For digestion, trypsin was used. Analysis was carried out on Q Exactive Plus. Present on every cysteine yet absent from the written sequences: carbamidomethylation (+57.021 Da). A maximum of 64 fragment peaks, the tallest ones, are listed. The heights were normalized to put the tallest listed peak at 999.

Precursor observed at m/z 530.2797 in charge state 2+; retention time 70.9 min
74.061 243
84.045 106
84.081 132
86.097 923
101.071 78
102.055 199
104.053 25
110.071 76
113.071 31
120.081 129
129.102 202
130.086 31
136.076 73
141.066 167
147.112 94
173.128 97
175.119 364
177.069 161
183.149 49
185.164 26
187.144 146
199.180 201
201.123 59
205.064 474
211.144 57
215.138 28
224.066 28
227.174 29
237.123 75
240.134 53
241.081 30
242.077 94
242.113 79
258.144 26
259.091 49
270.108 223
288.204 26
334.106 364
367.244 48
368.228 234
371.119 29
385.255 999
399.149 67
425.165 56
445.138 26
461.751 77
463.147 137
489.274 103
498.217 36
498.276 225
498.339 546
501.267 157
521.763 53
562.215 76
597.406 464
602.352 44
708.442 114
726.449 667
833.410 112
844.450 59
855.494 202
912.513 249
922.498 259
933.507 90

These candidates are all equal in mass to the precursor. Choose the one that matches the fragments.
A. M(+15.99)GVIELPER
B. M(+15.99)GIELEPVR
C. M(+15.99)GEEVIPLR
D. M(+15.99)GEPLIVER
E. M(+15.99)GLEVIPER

M(+15.99)GEEVIPLR (C).

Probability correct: 99%
Ion assignments: 175.119 is y1+; 288.204 is y2+; 385.255 is y3+; 498.339 is y4+; 597.406 is y5+; 726.449 is y6+; 855.494 is y7+; 912.513 is y8+; 205.064 is b2+; 334.106 is b3+; 463.147 is b4+; 562.215 is b5+; 367.244 is y3-H2O+; 368.228 is y3-NH3+; 708.442 is y6-H2O+; 141.066 is b2-CH4SO+; 270.108 is b3-CH4SO+; 399.149 is b4-CH4SO+; 445.138 is b4-H2O+; 498.217 is b5-CH4SO+; 177.069 is a2+; 498.276 is precursor-CH4SO++; 521.763 is precursor-NH3++; 183.149 is int(IP-CO); 211.144 is int(IP); 241.081 is int(EE-H2O); 259.091 is int(EE); 84.045 is imm. E-H2O; 86.097 is imm. L/I; 102.055 is imm. E; 104.053 is imm. M